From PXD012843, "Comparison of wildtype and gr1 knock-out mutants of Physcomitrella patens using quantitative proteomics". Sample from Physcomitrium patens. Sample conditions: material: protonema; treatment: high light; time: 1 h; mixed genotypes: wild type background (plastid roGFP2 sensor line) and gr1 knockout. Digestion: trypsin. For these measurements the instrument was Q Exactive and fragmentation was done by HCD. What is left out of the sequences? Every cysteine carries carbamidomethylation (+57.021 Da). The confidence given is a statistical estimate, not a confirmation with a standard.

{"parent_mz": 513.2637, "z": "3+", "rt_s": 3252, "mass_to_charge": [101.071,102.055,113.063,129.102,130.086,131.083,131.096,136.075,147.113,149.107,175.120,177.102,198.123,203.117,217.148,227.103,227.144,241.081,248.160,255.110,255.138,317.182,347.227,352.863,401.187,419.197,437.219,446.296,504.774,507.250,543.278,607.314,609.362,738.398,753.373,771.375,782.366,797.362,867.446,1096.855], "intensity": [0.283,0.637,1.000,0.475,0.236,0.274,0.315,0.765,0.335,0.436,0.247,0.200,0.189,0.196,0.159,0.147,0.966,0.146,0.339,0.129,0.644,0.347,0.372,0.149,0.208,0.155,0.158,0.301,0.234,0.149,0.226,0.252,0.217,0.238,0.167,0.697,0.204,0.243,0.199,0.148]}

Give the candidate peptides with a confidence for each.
{"KSTPEQEEYVVTK": "confident, 99%"}

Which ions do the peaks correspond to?
- 147.113: y1
- 248.160: y2
- 347.227: y3
- 446.296: y4
- 609.362: y5
- 738.398: y6
- 867.446: y7
- 317.182: b3
- 543.278: b5
- 129.102: y1-H2O
- 130.086: y1-NH3
- 198.123: b2-H2O
- 782.366: b7-H2O
- 101.071: imm. Q
- 102.055: imm. E
- 136.075: imm. Y

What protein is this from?
Protein TIC 40, chloroplastic (LOC112281830, A0A2K1KQ09), residues 78 to 90.

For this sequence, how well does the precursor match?
The error is +1.4 ppm, given a calculated m/z of 513.2630.

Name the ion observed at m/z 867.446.
The ion at m/z 867.446 is y7, corresponding to the last 7 residues (EEYVVTK), charge 1+.